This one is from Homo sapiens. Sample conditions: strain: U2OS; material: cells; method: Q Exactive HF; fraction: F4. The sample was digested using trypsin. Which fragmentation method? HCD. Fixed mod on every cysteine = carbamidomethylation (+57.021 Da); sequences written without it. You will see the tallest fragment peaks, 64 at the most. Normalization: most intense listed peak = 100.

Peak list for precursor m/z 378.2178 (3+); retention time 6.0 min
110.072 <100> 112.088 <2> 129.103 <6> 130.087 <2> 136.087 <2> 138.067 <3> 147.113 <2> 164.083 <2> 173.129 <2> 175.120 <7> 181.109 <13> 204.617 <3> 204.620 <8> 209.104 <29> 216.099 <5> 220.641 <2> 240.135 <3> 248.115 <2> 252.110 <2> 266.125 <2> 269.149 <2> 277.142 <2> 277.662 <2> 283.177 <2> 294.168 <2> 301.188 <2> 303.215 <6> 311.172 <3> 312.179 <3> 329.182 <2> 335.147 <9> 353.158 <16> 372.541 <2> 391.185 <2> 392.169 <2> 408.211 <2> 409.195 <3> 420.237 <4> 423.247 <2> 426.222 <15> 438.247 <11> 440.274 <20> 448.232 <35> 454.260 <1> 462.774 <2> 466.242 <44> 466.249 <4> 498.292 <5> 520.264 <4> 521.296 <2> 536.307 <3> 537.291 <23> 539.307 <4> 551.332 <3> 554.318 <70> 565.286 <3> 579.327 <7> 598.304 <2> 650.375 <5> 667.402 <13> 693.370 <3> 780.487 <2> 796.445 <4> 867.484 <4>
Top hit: HAGSLINHRK
Confidence: 0.99
Alternatives: none
Mods: none
Theoretical neutral mass: 1131.6261 Da
Precursor error: +4.8 ppm
Intensity explained: 84%
Source protein: Zinc finger protein 646 (ZNF646, O15015)
Protein positions: 385-394
Organism: Homo sapiens
Measured neutral mass: 1131.632 Da
Peak identities:
| m/z | ion |
|---|---|
| 147.113 | y1 |
| 303.215 | y2 |
| 440.274 | y3 |
| 220.641 | y3++ |
| 554.318 | y4 |
| 277.662 | y4++ |
| 667.402 | y5 |
| 780.487 | y6 |
| 462.774 | y8++ |
| 498.292 | y9++ |
| 209.104 | b2 |
| 266.125 | b3 |
| 353.158 | b4 |
| 466.242 | b5 |
| 579.327 | b6 |
| 693.370 | b7 |
| 129.103 | y1-H2O |
| 130.087 | y1-NH3 |
| 423.247 | y3-NH3 |
| 536.307 | y4-H2O |
| 537.291 | y4-NH3 |
| 269.149 | y4-NH3++ |
| 650.375 | y5-NH3 |
| 454.260 | y8-NH3++ |
| 248.115 | b3-H2O |
| 335.147 | b4-H2O |
| 448.232 | b5-H2O |
| 181.109 | a2 |
| 438.247 | a5 |
| 551.332 | a6 |
| 372.541 | precursor-NH3+++ |
| 216.099 | int(AGS) |
| 252.110 | int(NH) |
| 294.168 | int(HR) |
| 329.182 | int(AGSL) |
| 408.211 | int(NHR) |
| 521.296 | int(INHR) |
| 110.072 | imm H |
| 112.088 | imm R-NH3 |